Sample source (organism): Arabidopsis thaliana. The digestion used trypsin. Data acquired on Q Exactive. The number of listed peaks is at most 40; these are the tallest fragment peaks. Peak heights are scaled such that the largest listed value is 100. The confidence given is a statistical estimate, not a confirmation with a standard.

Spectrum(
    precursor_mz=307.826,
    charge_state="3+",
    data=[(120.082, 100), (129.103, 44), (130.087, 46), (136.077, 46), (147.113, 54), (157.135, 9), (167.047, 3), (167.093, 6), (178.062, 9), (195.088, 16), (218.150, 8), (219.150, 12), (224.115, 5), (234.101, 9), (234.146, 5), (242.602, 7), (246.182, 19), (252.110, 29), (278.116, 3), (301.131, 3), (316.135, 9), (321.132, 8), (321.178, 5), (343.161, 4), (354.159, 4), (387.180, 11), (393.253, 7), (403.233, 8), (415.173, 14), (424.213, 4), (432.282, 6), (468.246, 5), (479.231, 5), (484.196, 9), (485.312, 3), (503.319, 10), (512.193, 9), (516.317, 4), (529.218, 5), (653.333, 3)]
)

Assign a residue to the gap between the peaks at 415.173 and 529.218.
gap=114.045; residue=asparagine (N); residue mass=114.043

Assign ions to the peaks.
immonium F at 120.082, y1-H2O at 129.103, y1-NH3 at 130.087, immonium Y at 136.077, y1 at 147.113, int GH-CO at 167.093, int GH at 195.088, a3 at 224.115, b3-H2O at 234.101, y2 at 246.182, b3 at 252.110, int YN at 278.116, int HY at 301.131, a4 at 387.180, y3 at 393.253, b4 at 415.173, y7-NH3²⁺ at 424.213, b5-NH3 at 512.193, b5 at 529.218, y5-NH3 at 653.333

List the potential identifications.
GGHYNFVK (confidence 98%)